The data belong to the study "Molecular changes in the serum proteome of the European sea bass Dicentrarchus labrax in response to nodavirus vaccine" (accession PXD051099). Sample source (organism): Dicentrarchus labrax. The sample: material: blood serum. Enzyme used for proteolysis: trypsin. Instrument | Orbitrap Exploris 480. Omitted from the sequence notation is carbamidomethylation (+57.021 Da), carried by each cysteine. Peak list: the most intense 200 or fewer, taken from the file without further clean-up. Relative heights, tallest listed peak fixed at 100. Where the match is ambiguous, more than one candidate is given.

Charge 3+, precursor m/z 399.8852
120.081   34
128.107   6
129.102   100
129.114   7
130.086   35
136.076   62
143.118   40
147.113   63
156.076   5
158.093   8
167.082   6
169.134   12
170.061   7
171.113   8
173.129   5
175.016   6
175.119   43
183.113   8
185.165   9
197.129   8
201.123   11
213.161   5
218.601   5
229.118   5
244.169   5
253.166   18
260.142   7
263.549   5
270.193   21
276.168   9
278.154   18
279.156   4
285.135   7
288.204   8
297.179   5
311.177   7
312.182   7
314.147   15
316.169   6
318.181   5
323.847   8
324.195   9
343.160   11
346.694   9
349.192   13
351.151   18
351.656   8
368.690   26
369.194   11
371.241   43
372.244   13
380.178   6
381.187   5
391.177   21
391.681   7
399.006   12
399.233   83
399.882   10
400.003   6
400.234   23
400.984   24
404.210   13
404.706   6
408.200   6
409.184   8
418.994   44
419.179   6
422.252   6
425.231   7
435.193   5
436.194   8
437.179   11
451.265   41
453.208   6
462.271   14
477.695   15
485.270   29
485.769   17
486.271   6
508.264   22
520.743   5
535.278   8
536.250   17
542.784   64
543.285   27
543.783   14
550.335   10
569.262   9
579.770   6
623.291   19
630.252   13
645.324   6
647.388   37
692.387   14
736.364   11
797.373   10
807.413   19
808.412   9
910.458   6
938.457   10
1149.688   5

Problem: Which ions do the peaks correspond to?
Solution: y1-H2O 129.102, y9++ 542.784, y1 147.113, y1-NH3 130.086, y8++ 485.270, y9++ M+1 543.285, b6++ 368.690, DVRH internal 508.264, y2 278.154, y8++ M+1 485.769, y9++ M+2 543.783, y4 462.271, y3 349.192, b6++ M+1 369.194, b6 736.364, a2 201.123, p+++ 399.882, y8+++ 323.847, imm. R 129.114, b7++ 425.231, b5++ 311.177, y2-H2O 260.142, y8++ M+2 486.271, IAM internal 316.169, b2 229.118, y2 M+1 279.156

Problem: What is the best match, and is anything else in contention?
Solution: IDVRHDIAMK (prob. 99%)